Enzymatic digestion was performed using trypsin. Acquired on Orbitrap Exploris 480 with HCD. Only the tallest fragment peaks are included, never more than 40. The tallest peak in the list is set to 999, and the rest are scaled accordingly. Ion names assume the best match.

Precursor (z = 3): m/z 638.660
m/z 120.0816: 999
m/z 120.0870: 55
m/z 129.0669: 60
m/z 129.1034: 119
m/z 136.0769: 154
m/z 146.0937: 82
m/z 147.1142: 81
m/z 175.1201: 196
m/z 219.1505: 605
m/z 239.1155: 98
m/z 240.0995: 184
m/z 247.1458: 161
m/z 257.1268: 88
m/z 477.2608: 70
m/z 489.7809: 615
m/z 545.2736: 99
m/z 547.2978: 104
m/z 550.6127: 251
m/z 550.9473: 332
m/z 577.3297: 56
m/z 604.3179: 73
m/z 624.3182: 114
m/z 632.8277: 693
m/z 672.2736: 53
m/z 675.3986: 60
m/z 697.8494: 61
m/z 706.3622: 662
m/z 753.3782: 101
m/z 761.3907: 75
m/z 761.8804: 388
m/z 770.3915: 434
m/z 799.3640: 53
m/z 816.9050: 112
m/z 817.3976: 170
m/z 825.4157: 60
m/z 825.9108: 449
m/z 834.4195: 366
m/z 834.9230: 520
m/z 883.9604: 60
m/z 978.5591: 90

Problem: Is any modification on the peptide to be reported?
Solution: No, none to report.

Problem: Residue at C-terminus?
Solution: The residue is arginine (R).

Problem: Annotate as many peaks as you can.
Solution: 120.0816 = Imm-F; 136.0769 = Imm-Y; 175.1201 = y1; 219.1505 = a2; 247.1458 = b2; 257.1268 = QQ internal; 477.2608 = y3-17; 489.7809 = y8^2; 547.2978 = y9^2; 604.3179 = y10^2; 624.3182 = y11-17^2; 632.8277 = y11^2; 675.3986 = y5-17; 697.8494 = y12-17^2; 706.3622 = y12^2; 761.3907 = y13-18^2; 761.8804 = y13-17^2; 770.3915 = y13^2; 825.4157 = y14-18^2; 825.9108 = y14-17^2; 834.4195 = y14^2; 834.9230 = y14^2 13C; 883.9604 = y15^2; 978.5591 = y8

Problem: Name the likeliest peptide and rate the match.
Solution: FVQQFGNDGTQVVYRR (confidence 99%)

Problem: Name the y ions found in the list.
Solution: y1, y8, y9, y10, y11, y12, y13, y14 and y15.

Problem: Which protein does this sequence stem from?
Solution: Rho GTPase-activating protein 190 isoform X1 (LOC113498072, A0A7E5VZJ4), residues 309 to 324.